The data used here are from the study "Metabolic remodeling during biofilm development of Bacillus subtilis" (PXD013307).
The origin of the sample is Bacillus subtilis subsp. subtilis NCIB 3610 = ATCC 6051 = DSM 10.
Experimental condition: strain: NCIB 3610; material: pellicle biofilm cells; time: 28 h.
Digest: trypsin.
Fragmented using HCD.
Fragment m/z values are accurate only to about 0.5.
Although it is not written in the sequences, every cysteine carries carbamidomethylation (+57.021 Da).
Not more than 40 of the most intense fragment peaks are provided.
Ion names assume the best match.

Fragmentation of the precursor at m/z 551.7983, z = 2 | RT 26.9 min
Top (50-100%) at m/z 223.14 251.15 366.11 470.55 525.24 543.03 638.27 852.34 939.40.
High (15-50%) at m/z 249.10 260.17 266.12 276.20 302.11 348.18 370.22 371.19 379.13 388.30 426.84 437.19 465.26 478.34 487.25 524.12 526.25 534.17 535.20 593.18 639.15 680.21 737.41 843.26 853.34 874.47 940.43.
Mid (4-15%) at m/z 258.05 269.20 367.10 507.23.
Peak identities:
a2 223.14
b2 251.15
y2 260.17
b3-H2O 348.18
b3 366.11
b3 M+1 367.10
y3-H2O 370.22
y3 388.30
y7 2+ 426.84
b4 465.26
y8 2+ 470.55
y4 525.24
y4 M+1 526.25
parent-H2O 2+ 543.03
y5 638.27
y5 M+1 639.15
y6 737.41
b7 843.26
y7 852.34
y7 M+1 853.34
y8 939.40
y8 M+1 940.43
Top candidate: YSDVIHQLK
How sure: secure, 99%
Could also be: n/a
Mods: none
Calculated monoisotopic mass: 1101.5819 Da
Bond coverage: 7 of 8
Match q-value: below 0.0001
Organism: Bacillus subtilis
Observed mass: 1101.582 Da
Order not shown by the fragments: L8-K9